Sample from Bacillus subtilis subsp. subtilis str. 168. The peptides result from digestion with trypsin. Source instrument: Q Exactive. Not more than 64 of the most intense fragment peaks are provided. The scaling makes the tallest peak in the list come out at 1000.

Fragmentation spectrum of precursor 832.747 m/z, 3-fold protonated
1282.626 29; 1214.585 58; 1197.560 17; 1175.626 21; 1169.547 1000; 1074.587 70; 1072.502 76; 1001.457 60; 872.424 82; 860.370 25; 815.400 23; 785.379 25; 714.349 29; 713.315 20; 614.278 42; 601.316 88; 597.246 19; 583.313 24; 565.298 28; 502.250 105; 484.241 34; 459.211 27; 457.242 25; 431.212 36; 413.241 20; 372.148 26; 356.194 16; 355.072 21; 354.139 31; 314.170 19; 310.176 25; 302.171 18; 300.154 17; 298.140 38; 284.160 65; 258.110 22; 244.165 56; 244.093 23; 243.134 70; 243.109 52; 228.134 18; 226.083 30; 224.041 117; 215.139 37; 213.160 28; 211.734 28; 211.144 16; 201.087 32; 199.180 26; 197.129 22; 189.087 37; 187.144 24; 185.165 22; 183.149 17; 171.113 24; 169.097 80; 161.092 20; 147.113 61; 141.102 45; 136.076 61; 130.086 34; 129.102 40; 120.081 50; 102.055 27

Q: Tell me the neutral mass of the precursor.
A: 2495.219 Da; that is (m/z − 1.00728) times 3.

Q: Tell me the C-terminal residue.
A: Lysine, symbol K.

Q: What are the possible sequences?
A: STIEAVLEENQLPAESAEQFYK
Posterior probability: 99%

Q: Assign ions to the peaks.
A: immonium E = 102.055, immonium F = 120.081, y1-H2O+ = 129.102, y1-NH3+ = 130.086, immonium Y = 136.076, internal PA-CO = 141.102, y1+ = 147.113, a2+ = 161.092, internal PA = 169.097, internal AV = 171.113, internal LP-CO = 183.149, internal VL-CO = 185.165, internal TI-CO = 187.144, b2+ = 189.087, internal TI-H2O = 197.129, internal EA = 201.087, internal LP = 211.144, internal VL = 213.160, internal TI = 215.139, internal EN-H2O = 226.083, internal NQ = 243.109, internal IE = 243.134, internal EN = 244.093, internal EQ = 258.110, b3-H2O+ = 284.160, internal PAE = 298.140, internal EAV = 300.154, b3+ = 302.171, y2+ = 310.176, internal IEA = 314.170, internal ENQ-H2O = 354.139, internal NQL = 356.194, internal ENQ = 372.148, internal IEAV = 413.241, b4+ = 431.212, y3+ = 457.242, b5-H2O+ = 484.241, b5+ = 502.250, b6-H2O+ = 583.313, b6+ = 601.316, y5+ = 714.349, y6+ = 785.379, y7+ = 872.424, y8+ = 1001.457, y9+ = 1072.502, y10+ = 1169.547, b11-NH3+ = 1197.560, b11+ = 1214.585, y11+ = 1282.626

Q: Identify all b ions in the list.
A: b2, b3, b4, b5, b6 and b11.

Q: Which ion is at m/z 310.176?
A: m/z 310.176, ion y2+, the last 2 residues (YK), charge 1+.

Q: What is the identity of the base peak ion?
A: Ion y10+ is the peak at m/z 1169.547: the last 10 residues (PAESAEQFYK), charge 1+.

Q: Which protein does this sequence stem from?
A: TPR repeat-containing protein YsoA (ysoA, P94569), residues 107 to 128.